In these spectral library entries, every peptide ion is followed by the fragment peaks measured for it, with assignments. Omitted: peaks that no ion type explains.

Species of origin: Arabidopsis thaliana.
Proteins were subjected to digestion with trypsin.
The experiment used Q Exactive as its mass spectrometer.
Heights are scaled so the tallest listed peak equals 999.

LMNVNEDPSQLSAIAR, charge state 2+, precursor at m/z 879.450
175.120 ... 158 "y1"
217.139 ... 145 "a2"
245.133 ... 111 "b2"
246.159 ... 68 "y2"
359.176 ... 312 "b3"
458.248 ... 48 "b4"
517.314 ... 107 "y5"
630.397 ... 86 "y6"
700.372 ... 25 "y13++"
758.454 ... 22 "y7"
845.485 ... 50 "y8"
924.537 ... 43 "y9-H2O"
925.529 ... 20 "y9-NH3"
942.543 ... 999 "y9"
1057.570 ... 268 "y10"
1186.615 ... 153 "y11"
1283.636 ... 45 "y12-NH3"
1300.660 ... 381 "y12"
1399.734 ... 95 "y13"
1513.777 ... 52 "y14"
Confidence in the match: secure, 99%

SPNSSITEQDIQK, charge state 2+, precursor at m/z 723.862
129.103 ... 175 "y1-H2O"
130.087 ... 155 "y1-NH3"
147.114 ... 236 "y1"
157.098 ... 470 "a2"
167.082 ... 23 "b2-H2O"
174.088 ... 55 "internal NS-CO"
184.109 ... 98 "internal PN-CO"
185.093 ... 413 "b2"
201.125 ... 43 "internal SI"
202.084 ... 140 "internal NS"
212.104 ... 227 "internal PN"
231.099 ... 41 "internal TE"
242.150 ... 57 "internal IQ"
244.094 ... 67 "internal QD"
257.162 ... 183 "y2-H2O"
258.146 ... 270 "y2-NH3"
271.141 ... 39 "a3"
275.172 ... 234 "y2"
281.126 ... 211 "b3-H2O"
282.109 ... 133 "b3-NH3"
299.136 ... 320 "b3"
341.147 ... 76 "internal TEQ-H2O"
355.125 ... 24 "internal EQD-H2O"
357.177 ... 52 "internal QDI"
358.177 ... 72 "a4"
359.160 ... 57 "internal TEQ"
368.159 ... 170 "b4-H2O"
369.143 ... 82 "b4-NH3"
373.137 ... 41 "internal EQD"
386.169 ... 216 "b4"
388.258 ... 236 "y3"
455.191 ... 283 "b5-H2O"
456.180 ... 85 "b5-NH3"
473.203 ... 97 "b5"
474.186 ... 188 "internal TEQD"
503.287 ... 225 "y4"
558.294 ... 68 "a6"
568.277 ... 157 "b6-H2O"
586.286 ... 60 "b6"
613.331 ... 38 "y5-H2O"
614.318 ... 104 "y5-NH3"
631.347 ... 252 "y5"
669.320 ... 42 "b7-H2O"
671.339 ... 41 "y12-H2O++"
671.837 ... 71 "y12-NH3++"
680.347 ... 110 "y12++"
687.337 ... 38 "b7"
714.853 ... 23 "prec-H2O++"
715.341 ... 105 "prec-NH3++"
742.381 ... 69 "y6-H2O"
760.390 ... 245 "y6"
844.408 ... 47 "y7-NH3"
861.437 ... 999 "y7"
974.522 ... 434 "y8"
1059.473 ... 101 "b10"
1061.554 ... 537 "y9"
1130.567 ... 53 "y10-H2O"
1131.573 ... 56 "y10-NH3"
1148.589 ... 443 "y10"
1244.611 ... 46 "y11-H2O"
1245.614 ... 95 "y11-NH3"
1262.629 ... 352 "y11"
Confidence in the match: secure, 99%

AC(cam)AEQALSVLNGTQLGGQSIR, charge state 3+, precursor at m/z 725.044
133.044 ... 37 "immonium C(cam)"
157.134 ... 75 "internal AL-CO"
158.093 ... 37 "y1-NH3"
169.098 ... 30 "internal SV-H2O"
173.093 ... 61 "internal AE-CO"
173.130 ... 77 "internal LS-CO"
175.120 ... 303 "y1"
183.113 ... 39 "internal LS-H2O"
185.129 ... 84 "internal AL"
186.089 ... 31 "internal GQ"
187.108 ... 51 "internal SV"
201.088 ... 91 "internal AE"
201.124 ... 82 "internal LS"
204.081 ... 65 "a2"
228.135 ... 101 "internal LN"
232.077 ... 215 "b2"
288.203 ... 60 "y2"
303.111 ... 110 "b3"
311.136 ... 36 "internal AEQ-H2O"
329.147 ... 85 "internal AEQ"
361.119 ... 70 "internal C(cam)AE"
375.238 ... 120 "y3"
420.739 ... 70 "y8-H2O++"
432.158 ... 76 "b4"
503.297 ... 30 "y4"
560.218 ... 57 "b5"
560.318 ... 160 "y5"
617.341 ... 999 "y6"
631.254 ... 151 "b6"
719.375 ... 32 "prec-NH3+++"
730.426 ... 501 "y7"
744.340 ... 111 "b7"
813.362 ... 94 "b8-H2O"
858.489 ... 283 "y8"
912.430 ... 69 "b9-H2O"
930.445 ... 35 "b9"
998.542 ... 30 "y10-H2O"
999.528 ... 63 "y10-NH3"
1016.550 ... 217 "y10"
1113.581 ... 111 "y11-NH3"
1130.600 ... 259 "y11"
1243.673 ... 90 "y12"
Confidence in the match: secure, 99%

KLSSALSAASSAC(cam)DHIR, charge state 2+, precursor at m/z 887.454
175.120 ... 181 "y1"
201.125 ... 14 "internal LS"
214.193 ... 39 "a2"
224.177 ... 46 "b2-H2O"
225.161 ... 20 "b2-NH3"
228.099 ... 58 "internal SSA-H2O"
242.187 ... 88 "b2"
246.110 ... 68 "internal SSA"
288.205 ... 54 "y2"
311.209 ... 15 "b3-H2O"
329.220 ... 78 "b3"
359.195 ... 133 "internal LSSA"
398.243 ... 14 "b4-H2O"
416.254 ... 18 "b4"
425.264 ... 564 "y3"
459.295 ... 98 "a5"
469.279 ... 67 "b5-H2O"
487.290 ... 155 "b5"
540.298 ... 44 "y4"
572.382 ... 151 "a6"
582.367 ... 64 "b6-H2O"
587.768 ... 16 "y11++"
600.375 ... 227 "b6"
659.412 ... 41 "a7"
669.401 ... 40 "b7-H2O"
687.405 ... 125 "b7"
700.323 ... 77 "y5"
730.455 ... 39 "a8"
740.432 ... 47 "b8-H2O"
757.858 ... 15 "y15-H2O++"
758.450 ... 116 "b8"
766.867 ... 105 "y15++"
771.361 ... 94 "y6"
812.457 ... 14 "b9-NH3"
823.411 ... 57 "y16++"
829.487 ... 109 "b9"
840.385 ... 18 "y7-H2O"
858.389 ... 181 "y7"
878.449 ... 216 "prec-H2O++"
878.949 ... 259 "prec-NH3++"
916.523 ... 39 "b10"
927.416 ... 22 "y8-H2O"
945.427 ... 466 "y8"
998.461 ... 21 "y9-H2O"
999.441 ... 21 "y9-NH3"
1016.463 ... 549 "y9"
1069.493 ... 21 "y10-H2O"
1074.597 ... 17 "b12"
1087.501 ... 500 "y10"
1156.517 ... 59 "y11-H2O"
1157.510 ... 63 "y11-NH3"
1174.534 ... 999 "y11"
1269.619 ... 20 "y12-H2O"
1270.599 ... 21 "y12-NH3"
1287.619 ... 427 "y12"
1349.651 ... 90 "b14"
1358.653 ... 173 "y13"
1445.691 ... 170 "y14"
1486.702 ... 21 "b15"
1514.712 ... 40 "y15-H2O"
1532.727 ... 322 "y15"
1599.791 ... 41 "b16"
1645.818 ... 81 "y16"
Confidence in the match: secure, 99%

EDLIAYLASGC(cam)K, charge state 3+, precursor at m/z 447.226
129.103 ... 207 "y1-H2O"
130.087 ... 115 "y1-NH3"
133.044 ... 220 "immonium C(cam)"
136.077 ... 957 "immonium Y"
147.114 ... 258 "y1"
157.134 ... 102 "internal IA-CO"
159.078 ... 82 "internal AS"
185.130 ... 113 "internal IA"
199.182 ... 106 "internal LI-CO"
201.125 ... 79 "internal DL-CO"
207.114 ... 564 "internal AY-CO"
217.082 ... 31 "a2"
218.062 ... 27 "internal GC(cam)"
227.067 ... 77 "b2-H2O"
227.177 ... 40 "internal LI"
229.119 ... 36 "internal DL"
235.109 ... 276 "internal AY"
245.079 ... 134 "b2"
249.162 ... 99 "internal YL-CO"
277.156 ... 29 "internal YL"
305.092 ... 101 "internal SGC(cam)"
307.145 ... 248 "y2"
340.151 ... 111 "b3-H2O"
342.203 ... 77 "internal DLI"
348.193 ... 93 "internal IAY"
358.163 ... 259 "b3"
364.166 ... 384 "y3"
376.132 ... 31 "internal ASGC(cam)"
413.243 ... 68 "internal DLIA"
451.199 ... 785 "y4"
453.240 ... 215 "b4-H2O"
471.246 ... 41 "b4"
504.225 ... 125 "y5-H2O"
514.286 ... 40 "a5"
522.237 ... 999 "y5"
542.283 ... 122 "b5"
635.320 ... 255 "y6"
705.347 ... 41 "b6"
798.383 ... 42 "y7"
Confidence in the match: secure, 99%

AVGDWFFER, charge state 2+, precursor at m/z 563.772
120.081 ... 263 "immonium F"
129.103 ... 84 "internal VG-CO"
143.119 ... 962 "a2"
157.097 ... 17 "internal VG"
158.093 ... 28 "y1-NH3"
159.093 ... 219 "immonium W"
171.114 ... 294 "b2"
175.120 ... 215 "y1"
228.136 ... 23 "b3"
272.127 ... 16 "internal VGD"
287.136 ... 17 "y2-NH3"
304.162 ... 30 "y2"
359.137 ... 67 "internal GDW"
434.206 ... 55 "y3-NH3"
451.233 ... 178 "y3"
581.275 ... 23 "y4-NH3"
598.300 ... 308 "y4"
767.350 ... 18 "y5-NH3"
784.381 ... 649 "y5"
938.424 ... 20 "y7-H2O"
939.407 ... 22 "y7-NH3"
956.431 ... 999 "y7"
Confidence in the match: secure, 99%